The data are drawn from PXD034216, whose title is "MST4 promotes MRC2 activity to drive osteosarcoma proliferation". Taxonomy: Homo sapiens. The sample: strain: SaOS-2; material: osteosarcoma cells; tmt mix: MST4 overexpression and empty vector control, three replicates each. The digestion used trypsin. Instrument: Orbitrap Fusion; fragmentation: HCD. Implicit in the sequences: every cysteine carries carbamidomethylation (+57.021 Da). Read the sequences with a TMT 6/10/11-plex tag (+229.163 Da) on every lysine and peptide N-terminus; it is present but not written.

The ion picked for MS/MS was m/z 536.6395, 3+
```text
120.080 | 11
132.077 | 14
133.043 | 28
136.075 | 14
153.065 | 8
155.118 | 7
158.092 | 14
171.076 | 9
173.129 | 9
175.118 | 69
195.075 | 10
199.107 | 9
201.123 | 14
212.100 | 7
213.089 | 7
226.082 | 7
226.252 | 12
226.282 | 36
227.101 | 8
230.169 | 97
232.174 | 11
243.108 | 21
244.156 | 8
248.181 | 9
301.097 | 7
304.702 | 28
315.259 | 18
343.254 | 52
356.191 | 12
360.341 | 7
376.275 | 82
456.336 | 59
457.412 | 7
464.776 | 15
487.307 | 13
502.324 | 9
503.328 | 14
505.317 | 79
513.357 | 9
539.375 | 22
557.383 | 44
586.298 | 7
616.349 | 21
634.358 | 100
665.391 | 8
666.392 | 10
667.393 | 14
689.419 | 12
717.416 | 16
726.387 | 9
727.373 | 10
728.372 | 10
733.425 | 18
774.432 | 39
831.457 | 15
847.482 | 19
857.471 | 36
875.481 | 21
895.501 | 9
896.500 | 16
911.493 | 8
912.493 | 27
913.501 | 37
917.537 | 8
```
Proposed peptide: LITCGTVEEK
Est. probability: 0.99
Next best: none close
Mods: only the fixed ones | Elemental formula: C64[13C]8H124N14[15N]2O22S | Error: -2.4 ppm | Share of listed intensity explained: 58% | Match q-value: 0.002 | From protein: DNA excision repair protein ERCC-6-like (ERCC6L, Q2NKX8) | Residues: 584-593 | Neutral mass: 1606.897 Da
Fragment assignments: 376.28 (y1); 505.32 (y2); 634.36 (y3); 733.43 (y4); 343.25 (b1); 456.34 (b2); 557.38 (b3); 717.42 (b4); 774.43 (b5); 875.48 (b6); 487.31 (y2-H2O); 244.16 (y2-H2O(2+)); 616.35 (y3-H2O); 539.38 (b3-H2O); 857.47 (b6-H2O); 315.26 (a1); 689.42 (a4); 847.48 (a6); 173.13 (int(TV-CO)); 201.12 (int(TV)); 133.04 (immonium C(cam)); 230.17 (intact tag)